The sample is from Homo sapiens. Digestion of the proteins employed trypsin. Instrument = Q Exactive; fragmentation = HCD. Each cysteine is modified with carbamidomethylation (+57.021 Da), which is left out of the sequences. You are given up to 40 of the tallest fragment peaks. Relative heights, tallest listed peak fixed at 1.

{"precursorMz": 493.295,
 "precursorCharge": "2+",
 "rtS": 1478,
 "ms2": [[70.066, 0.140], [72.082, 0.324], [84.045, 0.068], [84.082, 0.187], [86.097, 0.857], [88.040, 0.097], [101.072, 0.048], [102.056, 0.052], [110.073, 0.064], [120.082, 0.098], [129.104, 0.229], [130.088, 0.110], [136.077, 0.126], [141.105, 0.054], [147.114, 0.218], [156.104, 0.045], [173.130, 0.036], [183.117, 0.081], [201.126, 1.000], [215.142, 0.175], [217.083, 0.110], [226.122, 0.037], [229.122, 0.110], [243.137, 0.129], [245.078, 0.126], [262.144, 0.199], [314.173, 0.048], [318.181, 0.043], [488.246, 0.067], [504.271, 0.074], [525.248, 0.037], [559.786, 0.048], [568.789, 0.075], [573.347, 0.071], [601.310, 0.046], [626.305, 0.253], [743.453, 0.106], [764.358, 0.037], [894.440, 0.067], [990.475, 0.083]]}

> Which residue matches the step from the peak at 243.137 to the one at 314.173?
A difference of 71.036 is observed; it matches alanine (A), residue mass 71.037.

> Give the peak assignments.
y1 147.11
y3 318.18
y6 573.35
y8 743.45
b2 243.14
b3 314.17
y1-H2O 129.10
y1-NH3 130.09
a2 215.14
Imm-V 72.08
Imm-E-H2O 84.05
Imm-K-NH3 84.08
Imm-L/I 86.10
Imm-E 102.06

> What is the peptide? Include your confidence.
LEAVAALGNK
Confidence in the match: 99%

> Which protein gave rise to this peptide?
Interleukin enhancer-binding factor 2 (ILF2, Q12905), residues 132 to 141.

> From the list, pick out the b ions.
b2 and b3.